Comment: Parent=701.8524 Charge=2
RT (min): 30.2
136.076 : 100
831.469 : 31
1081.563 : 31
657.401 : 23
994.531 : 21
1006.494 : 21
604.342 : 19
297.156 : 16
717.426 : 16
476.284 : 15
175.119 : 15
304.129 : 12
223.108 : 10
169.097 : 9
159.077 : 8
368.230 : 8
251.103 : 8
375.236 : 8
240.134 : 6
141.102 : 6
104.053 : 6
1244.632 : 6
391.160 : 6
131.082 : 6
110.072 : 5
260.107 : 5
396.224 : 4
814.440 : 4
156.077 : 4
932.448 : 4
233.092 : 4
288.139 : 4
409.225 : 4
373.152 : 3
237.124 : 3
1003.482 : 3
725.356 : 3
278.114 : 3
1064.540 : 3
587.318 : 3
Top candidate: GTYSYNLQTSLR [0.99]
Mods: none; Chemical formula: C61H95N17O21; Calculated monoisotopic mass: 1401.6888 Da; Error: +1.0 ppm; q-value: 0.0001; Taxon: Myxococcus xanthus; Residues the ladder does not order: G1-T2, S10-L11
Assigned peaks: 175.119 y1, 375.236 y3, 476.284 y4, 604.342 y5, 717.426 y6, 831.469 y7, 994.531 y8, 1081.563 y9, 1244.632 y10, 159.077 b2, 587.318 y5-NH3, 814.440 y7-NH3, 1064.540 y9-NH3, 304.129 b3-H2O, 391.160 b4-H2O, 131.082 a2, 223.108 internal-YS-CO, 233.092 internal-YS-H2O, 251.103 internal-YS, 278.114 internal-YN, 136.076 imm. Y

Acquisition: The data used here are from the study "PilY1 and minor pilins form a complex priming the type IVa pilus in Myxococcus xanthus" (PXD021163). The sample was sourced from Myxococcus xanthus DK 1622. Recorded for this sample: strain: DK1622 derivative. Proteins were subjected to digestion with trypsin. Spectrometer: Q Exactive.